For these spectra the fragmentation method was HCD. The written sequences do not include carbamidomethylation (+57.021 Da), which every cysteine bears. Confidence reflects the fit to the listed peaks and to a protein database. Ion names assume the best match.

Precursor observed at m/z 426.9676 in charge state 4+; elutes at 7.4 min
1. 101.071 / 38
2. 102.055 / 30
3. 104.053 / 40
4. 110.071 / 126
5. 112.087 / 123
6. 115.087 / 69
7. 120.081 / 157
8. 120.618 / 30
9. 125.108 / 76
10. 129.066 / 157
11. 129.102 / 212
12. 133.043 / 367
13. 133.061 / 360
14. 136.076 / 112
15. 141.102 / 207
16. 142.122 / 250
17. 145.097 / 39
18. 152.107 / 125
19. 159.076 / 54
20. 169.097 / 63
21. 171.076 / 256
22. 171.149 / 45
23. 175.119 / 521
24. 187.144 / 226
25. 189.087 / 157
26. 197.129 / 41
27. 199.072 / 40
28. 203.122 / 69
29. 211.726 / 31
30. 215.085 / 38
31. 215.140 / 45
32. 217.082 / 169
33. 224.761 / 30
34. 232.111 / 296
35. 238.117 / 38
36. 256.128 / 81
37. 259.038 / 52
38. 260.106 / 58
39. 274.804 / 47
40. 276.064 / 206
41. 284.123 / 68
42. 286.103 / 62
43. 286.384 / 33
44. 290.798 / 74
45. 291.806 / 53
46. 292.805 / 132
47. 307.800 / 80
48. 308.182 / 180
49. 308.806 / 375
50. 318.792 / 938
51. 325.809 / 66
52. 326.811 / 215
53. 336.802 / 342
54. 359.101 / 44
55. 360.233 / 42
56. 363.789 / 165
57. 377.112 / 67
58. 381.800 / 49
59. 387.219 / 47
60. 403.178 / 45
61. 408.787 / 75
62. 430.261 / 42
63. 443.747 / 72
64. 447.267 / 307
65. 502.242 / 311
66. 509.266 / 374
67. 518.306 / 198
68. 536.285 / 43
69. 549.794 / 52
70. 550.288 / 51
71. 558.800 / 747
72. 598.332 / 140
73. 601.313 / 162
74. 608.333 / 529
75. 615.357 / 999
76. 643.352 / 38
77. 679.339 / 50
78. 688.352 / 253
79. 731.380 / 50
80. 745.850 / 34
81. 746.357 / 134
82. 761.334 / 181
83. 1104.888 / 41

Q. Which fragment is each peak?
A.
* 104.05 = immonium M
* 112.09 = immonium R-NH3
* 133.04 = immonium C(cam)
* 175.12 = y1
* 187.14 = a2
* 197.13 = b2-H2O
* 215.14 = b2
* 308.18 = y5^2
* 359.10 = int TDC-H2O
* 377.11 = int TDC
* 387.22 = int VMR
* 403.18 = int MRD
* 443.75 = y7^2
* 502.24 = int VMRD
* 509.27 = y8^2
* 518.31 = y4
* 549.79 = y9-H2O^2
* 550.29 = y9-NH3^2
* 558.80 = y9^2
* 598.33 = y5-NH3
* 608.33 = y10^2
* 615.36 = y5
* 679.34 = y11-H2O^2
* 688.35 = y11^2

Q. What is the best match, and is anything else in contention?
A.
- LTDCVVMRDPNTKR, probability 0.99

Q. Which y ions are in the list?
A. y1, y4, y5, y7, y8, y9, y10 and y11.